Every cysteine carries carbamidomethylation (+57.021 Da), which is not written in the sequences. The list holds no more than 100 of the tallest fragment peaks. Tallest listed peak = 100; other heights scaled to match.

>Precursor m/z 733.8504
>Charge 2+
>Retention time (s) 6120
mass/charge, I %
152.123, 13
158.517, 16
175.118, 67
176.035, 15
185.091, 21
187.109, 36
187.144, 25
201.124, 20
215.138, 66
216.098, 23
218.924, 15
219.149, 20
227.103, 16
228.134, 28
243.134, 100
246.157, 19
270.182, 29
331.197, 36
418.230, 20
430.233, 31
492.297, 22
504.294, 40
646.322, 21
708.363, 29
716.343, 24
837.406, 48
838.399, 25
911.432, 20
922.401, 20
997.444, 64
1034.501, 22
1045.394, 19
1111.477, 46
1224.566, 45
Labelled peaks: 175.12 y1, 246.16 y2, 492.30 y4, 708.36 y6, 837.41 y7, 997.44 y8, 1111.48 y9, 1224.57 y10, 243.13 b2, 215.14 a2, 228.13 internal LN
Top hit: IELNCETDFVAR
Match confidence: firm
Other possibilities: none
Error: -0.6 ppm; Bonds covered: 8 of 11; Protein: Elongation factor Ts (tsf, O66930); Location: 77-88; Species: Aquifex aeolicus; Observed mass: 1465.686 Da; Specificity: one end was not made by the enzyme

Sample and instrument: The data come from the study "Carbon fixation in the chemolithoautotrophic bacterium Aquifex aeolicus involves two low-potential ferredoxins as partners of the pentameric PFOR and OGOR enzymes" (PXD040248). The sample was taken from Aquifex aeolicus. Sample conditions: strain: VF5; material: cells; medium: SME mineral medium with thiosulfate under H2/CO2; time: late exponential phase; extract: total protein extract (5% SDS), S-Trap digestion. Enzymatic digestion was performed using trypsin. The spectra come from Q Exactive, and fragmentation was by HCD.